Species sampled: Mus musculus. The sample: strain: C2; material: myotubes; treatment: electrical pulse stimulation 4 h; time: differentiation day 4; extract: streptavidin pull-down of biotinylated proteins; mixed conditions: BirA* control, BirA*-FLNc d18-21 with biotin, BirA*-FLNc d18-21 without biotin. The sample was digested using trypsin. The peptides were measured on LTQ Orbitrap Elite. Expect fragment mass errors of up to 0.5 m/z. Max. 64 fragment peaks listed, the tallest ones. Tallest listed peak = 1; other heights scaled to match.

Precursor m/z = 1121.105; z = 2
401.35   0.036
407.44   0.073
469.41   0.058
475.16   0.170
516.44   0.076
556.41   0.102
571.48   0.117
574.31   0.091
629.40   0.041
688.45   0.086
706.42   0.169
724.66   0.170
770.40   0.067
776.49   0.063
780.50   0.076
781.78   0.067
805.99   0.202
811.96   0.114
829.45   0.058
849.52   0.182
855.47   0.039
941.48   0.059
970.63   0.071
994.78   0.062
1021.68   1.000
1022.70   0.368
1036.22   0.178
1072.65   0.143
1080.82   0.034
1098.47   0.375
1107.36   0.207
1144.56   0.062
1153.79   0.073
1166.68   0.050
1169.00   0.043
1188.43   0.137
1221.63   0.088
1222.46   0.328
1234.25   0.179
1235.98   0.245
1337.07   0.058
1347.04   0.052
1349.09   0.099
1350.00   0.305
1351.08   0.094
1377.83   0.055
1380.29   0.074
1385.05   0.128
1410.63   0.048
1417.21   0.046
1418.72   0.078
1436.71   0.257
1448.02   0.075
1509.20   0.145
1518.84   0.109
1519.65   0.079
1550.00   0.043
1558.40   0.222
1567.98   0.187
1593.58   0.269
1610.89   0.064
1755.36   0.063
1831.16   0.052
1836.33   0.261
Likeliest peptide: MSFSNGVAVLTIPDVQISLGGK(+8)
Confidence: uncertain
Observed mass: 2240.195 Da
Peak assignments: y10 1021.68; y10 M+1 1022.70; y12 1235.98; y14^2 724.66; b7-NH3 706.42; y15 1518.84; y13 1349.09; y15 M+1 1519.65; y14 1448.02; b8-H2O 776.49; y5 469.41